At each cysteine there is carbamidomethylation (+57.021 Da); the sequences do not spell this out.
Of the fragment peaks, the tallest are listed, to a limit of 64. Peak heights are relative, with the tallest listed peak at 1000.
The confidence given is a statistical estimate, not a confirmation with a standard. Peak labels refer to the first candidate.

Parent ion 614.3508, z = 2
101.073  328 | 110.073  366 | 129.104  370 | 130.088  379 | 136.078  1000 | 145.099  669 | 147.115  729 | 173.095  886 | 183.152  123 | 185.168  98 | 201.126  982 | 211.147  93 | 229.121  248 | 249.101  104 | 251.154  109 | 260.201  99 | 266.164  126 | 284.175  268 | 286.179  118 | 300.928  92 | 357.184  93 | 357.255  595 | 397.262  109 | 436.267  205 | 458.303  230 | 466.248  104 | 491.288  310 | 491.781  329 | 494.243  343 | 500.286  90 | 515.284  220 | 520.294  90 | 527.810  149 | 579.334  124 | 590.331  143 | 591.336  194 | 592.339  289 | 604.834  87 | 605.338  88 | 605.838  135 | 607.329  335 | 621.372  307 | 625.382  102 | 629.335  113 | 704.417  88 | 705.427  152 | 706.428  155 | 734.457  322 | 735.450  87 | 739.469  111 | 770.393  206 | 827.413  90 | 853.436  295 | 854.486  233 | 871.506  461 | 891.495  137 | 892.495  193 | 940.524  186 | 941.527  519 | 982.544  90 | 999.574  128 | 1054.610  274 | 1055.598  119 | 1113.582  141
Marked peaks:
y1 147.115
y2 260.201
y3 357.255
y4 458.303
y5 621.372
y6 734.457
y7 871.506
y7++ 436.267
y8 999.574
y8++ 500.286
b2 229.121
b3 357.184
b4 494.243
b5 607.329
b6 770.393
y1-H2O 129.104
y1-NH3 130.088
y7-NH3 854.486
y8-NH3 982.544
y8-H2O++ 491.288
y8-NH3++ 491.781
b7-H2O 853.436
a2 201.126
a4 466.248
a5 579.334
p-H2O++ 605.338
p-NH3++ 605.838
int PI-CO 183.152
int PI 211.147
int HL 251.154
imm. Q 101.073
imm. H 110.073
imm. Y 136.078
Possible identities:
* DIQHLYTPIK	very strong, 99%
Modified residues: none | Share of listed intensity explained: 62% | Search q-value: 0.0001 | Order not shown by the fragments: D1-I2

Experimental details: Sample details: material: bacterial cells; medium: meat simulation medium; time: exponential growth phase. Cleaved with trypsin. Instrument: Q Exactive HF-X; fragmentation: HCD.